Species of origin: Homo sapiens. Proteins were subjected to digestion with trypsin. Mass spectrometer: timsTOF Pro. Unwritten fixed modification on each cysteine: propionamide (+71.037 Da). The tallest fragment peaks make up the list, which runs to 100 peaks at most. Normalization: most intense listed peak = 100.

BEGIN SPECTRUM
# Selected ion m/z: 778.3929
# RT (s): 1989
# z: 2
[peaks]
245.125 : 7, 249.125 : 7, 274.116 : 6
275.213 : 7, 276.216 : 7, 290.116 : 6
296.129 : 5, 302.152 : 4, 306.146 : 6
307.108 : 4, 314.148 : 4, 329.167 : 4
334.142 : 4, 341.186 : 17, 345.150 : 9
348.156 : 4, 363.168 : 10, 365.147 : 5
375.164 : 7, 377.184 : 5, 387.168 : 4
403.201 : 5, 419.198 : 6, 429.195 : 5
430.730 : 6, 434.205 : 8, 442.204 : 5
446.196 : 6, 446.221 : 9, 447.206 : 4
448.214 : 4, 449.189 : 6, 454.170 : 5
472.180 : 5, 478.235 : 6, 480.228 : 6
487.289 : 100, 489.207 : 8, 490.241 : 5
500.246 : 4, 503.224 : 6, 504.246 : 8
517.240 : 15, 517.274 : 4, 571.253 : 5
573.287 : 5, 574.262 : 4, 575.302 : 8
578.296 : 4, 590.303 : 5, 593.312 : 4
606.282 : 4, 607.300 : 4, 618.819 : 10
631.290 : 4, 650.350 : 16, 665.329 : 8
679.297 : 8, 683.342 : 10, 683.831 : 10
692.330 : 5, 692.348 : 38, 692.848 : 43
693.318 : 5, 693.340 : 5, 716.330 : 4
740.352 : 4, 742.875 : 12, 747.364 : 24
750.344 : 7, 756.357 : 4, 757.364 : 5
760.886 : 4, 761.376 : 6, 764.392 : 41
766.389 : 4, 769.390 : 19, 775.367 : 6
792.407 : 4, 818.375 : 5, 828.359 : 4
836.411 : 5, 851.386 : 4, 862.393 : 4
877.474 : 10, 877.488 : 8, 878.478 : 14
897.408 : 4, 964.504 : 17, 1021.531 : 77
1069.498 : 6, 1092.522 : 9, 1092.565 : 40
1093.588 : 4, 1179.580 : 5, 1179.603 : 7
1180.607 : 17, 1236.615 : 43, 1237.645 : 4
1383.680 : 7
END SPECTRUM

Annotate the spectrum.
275.213 y2+ +KK | 487.289 y4+ +PD | 650.350 y5+ +Y | 764.392 y6+ +N | 877.474 y7+ +I | 964.504 y8+ +S | 1021.531 y9+ +G | 1092.565 y10+ +A | 1179.603 y11+ +S | 590.303 y11++ | 1236.615 y12+ +G | 618.819 y12++ | 1383.680 y13+ +F | 692.348 y13++ | 742.875 y14++ +T | 377.184 b4+ | 679.297 b8+ | 1069.498 b11+ +INY | 747.364 y6-NH3+ | 430.730 y7-NH3++ | 683.342 y13-H2O++ | 683.831 y13-NH3++ | 302.152 b3-H2O+ | 446.196 b5-H2O+ | 517.240 b6-H2O+ | 574.262 b7-H2O+ | 769.390 prec-H2O++ | 249.125 internal TF | 306.146 internal TFG | 363.168 internal FGSA | 375.164 internal NYP | 504.246 internal YPDK | 692.848 y13++ M+1

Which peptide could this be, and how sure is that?
ATFGSAGSINYPDKK
Probability correct: 99%
Runners-up: nothing close

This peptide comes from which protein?
SLIT-ROBO Rho GTPase-activating protein 3 (SRGAP3, O43295), residues 915 to 929.

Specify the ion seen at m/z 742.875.
You are looking at y14++ at m/z 742.875, which corresponds to the last 14 residues (TFGSAGSINYPDKK), charge 2+.